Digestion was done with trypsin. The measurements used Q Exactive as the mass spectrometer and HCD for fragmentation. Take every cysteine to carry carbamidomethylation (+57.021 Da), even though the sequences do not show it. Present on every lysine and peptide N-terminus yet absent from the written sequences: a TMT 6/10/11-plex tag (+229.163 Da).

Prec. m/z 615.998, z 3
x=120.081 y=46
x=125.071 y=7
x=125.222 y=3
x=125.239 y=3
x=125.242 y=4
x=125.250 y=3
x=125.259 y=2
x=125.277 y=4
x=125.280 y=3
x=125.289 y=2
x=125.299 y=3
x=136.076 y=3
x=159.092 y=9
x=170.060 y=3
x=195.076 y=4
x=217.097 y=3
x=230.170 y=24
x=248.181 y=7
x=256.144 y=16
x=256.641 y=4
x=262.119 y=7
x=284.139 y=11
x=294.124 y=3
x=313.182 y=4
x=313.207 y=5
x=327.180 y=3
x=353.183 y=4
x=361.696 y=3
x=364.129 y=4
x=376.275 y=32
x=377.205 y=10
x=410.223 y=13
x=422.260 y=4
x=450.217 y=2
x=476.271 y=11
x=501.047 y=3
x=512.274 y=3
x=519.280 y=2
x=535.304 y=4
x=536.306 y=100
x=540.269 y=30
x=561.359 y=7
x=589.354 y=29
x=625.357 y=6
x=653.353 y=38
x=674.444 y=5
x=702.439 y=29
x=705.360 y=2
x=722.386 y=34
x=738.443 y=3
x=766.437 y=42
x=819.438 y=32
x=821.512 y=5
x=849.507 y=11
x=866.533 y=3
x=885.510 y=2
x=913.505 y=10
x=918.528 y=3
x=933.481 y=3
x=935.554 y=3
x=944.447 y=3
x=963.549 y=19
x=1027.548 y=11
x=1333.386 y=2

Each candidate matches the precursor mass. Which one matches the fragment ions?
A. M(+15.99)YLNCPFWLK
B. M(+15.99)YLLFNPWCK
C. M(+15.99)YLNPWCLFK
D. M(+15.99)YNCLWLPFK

Candidate B, M(+15.99)YLLFNPWCK.

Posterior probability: 99%
Marked peaks:
mz,ion
120.08,F immonium
136.08,Y immonium
159.09,W immonium
230.17,intact tag
256.14,internal PW-CO
262.12,internal FN
284.14,internal PW
353.18,y3-NH3^2+
361.70,y3^2+
376.28,y1
377.21,b1
410.22,y4^2+
476.27,b2-CH4SO
512.27,a2
519.28,y2-NH3
536.31,y2
540.27,b2
589.35,b3-CH4SO
625.36,a3
653.35,b3
702.44,b4-CH4SO
705.36,y3-NH3
722.39,y3
738.44,a4
766.44,b4
819.44,y4
849.51,b5-CH4SO
885.51,a5
913.51,b5
933.48,y5
963.55,b6-CH4SO
1027.55,b6